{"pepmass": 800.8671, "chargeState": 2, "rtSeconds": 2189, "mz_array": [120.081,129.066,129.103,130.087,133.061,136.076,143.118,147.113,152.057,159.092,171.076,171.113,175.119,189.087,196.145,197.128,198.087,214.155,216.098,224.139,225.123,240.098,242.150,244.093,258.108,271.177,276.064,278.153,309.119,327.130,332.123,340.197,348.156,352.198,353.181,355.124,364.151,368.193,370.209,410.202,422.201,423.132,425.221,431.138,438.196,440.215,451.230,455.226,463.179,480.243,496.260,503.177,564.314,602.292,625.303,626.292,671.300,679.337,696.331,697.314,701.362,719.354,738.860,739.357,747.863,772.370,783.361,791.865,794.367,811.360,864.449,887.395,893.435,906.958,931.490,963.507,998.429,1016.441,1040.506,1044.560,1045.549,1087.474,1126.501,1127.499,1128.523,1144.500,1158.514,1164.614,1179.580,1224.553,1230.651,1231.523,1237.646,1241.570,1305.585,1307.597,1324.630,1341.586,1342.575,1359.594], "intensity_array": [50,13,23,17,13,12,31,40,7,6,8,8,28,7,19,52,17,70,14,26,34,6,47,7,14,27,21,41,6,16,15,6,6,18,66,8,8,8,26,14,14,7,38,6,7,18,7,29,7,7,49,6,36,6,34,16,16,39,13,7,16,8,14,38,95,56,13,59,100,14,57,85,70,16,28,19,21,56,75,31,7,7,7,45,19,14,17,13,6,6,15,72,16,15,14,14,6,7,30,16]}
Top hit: QLQSQEN[+0.9840]FEAFMK [confident, 99%]
Formula: C70H105N17O24S | Calculated mass: 1599.7239 Da | Precursor error: -2.7 ppm | Share of listed intensity explained: 48% | Cleavages seen: 11 of 12 | Source protein: Fatty acid-binding protein, liver (FABP1, P07148) | Taxon: Homo sapiens | Order not fixed by the main ion series: Q1-L2
Peaks accounted for:
mz,ion
120.081,imm F
129.103,y1-18
130.087,y1-17
147.113,y1
198.087,QS-18 internal
214.155,a2
216.098,QS internal
224.139,b2-18
225.123,b2-17
240.098,QE-18 internal
242.150,b2
258.108,QE internal
278.153,y2
348.156,FEA internal
352.198,b3-18
353.181,b3-17
370.209,b3
425.221,y3
440.215,b4-17
463.179,N[+0.9840]FEA internal
496.260,y4
625.303,y5
671.300,y11-18^2+
696.331,b6-18
697.314,b6-17
772.370,y6
791.865,prec-18^2+
811.360,b7-18
887.395,y7
998.429,y8-18
1016.441,y8
1087.474,b9-18
1144.500,y9
1158.514,b10-18
1231.523,y10
1305.585,b11-18
1341.586,y11-18
1342.575,y11-17
1359.594,y11

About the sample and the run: The sample was prepared from Homo sapiens. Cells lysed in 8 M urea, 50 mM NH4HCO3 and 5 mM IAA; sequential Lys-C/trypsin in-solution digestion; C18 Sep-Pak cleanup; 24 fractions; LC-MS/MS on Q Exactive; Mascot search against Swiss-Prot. Sample details: run type: fraction series; strain: Hep3B; material: cells; health: hepatocellular carcinoma; method: Q Exactive, data-dependent LC-MS/MS; fraction: fraction 3. How were the ions fragmented? By HCD.